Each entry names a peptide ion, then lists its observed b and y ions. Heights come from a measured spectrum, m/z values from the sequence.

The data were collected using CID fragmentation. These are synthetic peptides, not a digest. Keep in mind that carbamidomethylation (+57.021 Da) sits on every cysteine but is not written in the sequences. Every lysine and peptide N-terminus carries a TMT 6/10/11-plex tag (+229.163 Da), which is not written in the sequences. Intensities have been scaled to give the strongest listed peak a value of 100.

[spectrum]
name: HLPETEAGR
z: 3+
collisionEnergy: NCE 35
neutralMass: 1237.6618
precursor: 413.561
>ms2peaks
175.1190=1.0 "y1"
232.1404=2.0 "y2"
240.6602=3.0 "b2²⁺"
267.1375=3.0 "y5²⁺"
289.1866=3.0 "b3²⁺"
303.1775=10.0 "y3"
353.7079=26.0 "b4²⁺"
367.2291=21.0 "b1"
380.1852=100.0 "y7²⁺"
432.2201=8.0 "y4"
436.7273=6.0 "y8²⁺"
468.7531=6.0 "b6²⁺"
480.3132=62.0 "b2"
504.2716=3.0 "b7²⁺"
533.2678=25.0 "y5"
662.3104=6.0 "y6"
706.4086=2.0 "b4"
759.3632=5.0 "y7"

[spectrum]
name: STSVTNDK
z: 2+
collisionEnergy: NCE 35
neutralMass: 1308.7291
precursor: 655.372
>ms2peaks
317.2022=8.0 "b1"
353.7003=1.0 "y4²⁺"
376.2757=79.0 "y1"
418.2499=8.0 "b2"
491.3027=7.0 "y2"
505.2820=14.0 "b3"
604.3503=14.0 "b4"
605.3456=13.0 "y3"
705.3980=9.0 "b5"
706.3933=21.0 "y4"
805.4617=5.0 "y5"
819.4410=6.0 "b6"
892.4937=8.0 "y6"
934.4679=100.0 "b7"
993.5414=12.0 "y7"

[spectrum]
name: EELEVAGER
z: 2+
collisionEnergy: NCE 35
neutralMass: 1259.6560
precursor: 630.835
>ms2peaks
304.1616=1.0 "y2"
359.2128=20.0 "b1"
361.1830=5.0 "y3"
432.2201=10.0 "y4"
488.2554=40.0 "b2"
531.2885=63.0 "y5"
601.3395=25.0 "b3"
660.3311=12.0 "y6"
730.3821=100.0 "b4"
773.4152=40.0 "y7"
829.4504=51.0 "b5"
900.4876=49.0 "b6"
902.4578=32.0 "y8"
957.5090=19.0 "b7"
1086.5516=43.0 "b8"

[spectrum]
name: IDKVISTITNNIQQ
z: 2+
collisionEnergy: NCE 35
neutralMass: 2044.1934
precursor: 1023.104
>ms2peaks
343.2543=52.2 "b1"
388.2191=2.2 "y3"
458.2812=8.7 "b2"
502.2620=1.1 "y4"
608.3893=5.4 "b7²⁺"
616.3049=2.2 "y5"
664.9313=20.7 "b8²⁺"
715.4551=8.7 "b9²⁺"
717.3526=25.0 "y6"
772.4766=51.1 "b10²⁺"
794.4670=1.1 "y12²⁺"
815.5391=14.1 "b3"
829.4981=63.0 "b11²⁺"
830.4366=16.3 "y7"
851.9805=20.7 "y13²⁺"
886.0401=100.0 "b12²⁺"
914.6075=28.3 "b4"
931.4843=5.4 "y8"
950.0694=88.0 "b13²⁺"
1027.6915=6.5 "b5"
1114.7236=9.8 "b6"
1131.6005=4.3 "y10"
1215.7712=9.8 "b7"
1328.8553=17.4 "b8"
1429.9031=12.0 "b9"
1543.9459=3.3 "b10"
1587.9268=2.2 "y12"
1657.9889=5.4 "b11"
1702.9537=75.0 "y13"
1771.0730=5.4 "b12"
1899.1316=1.1 "b13"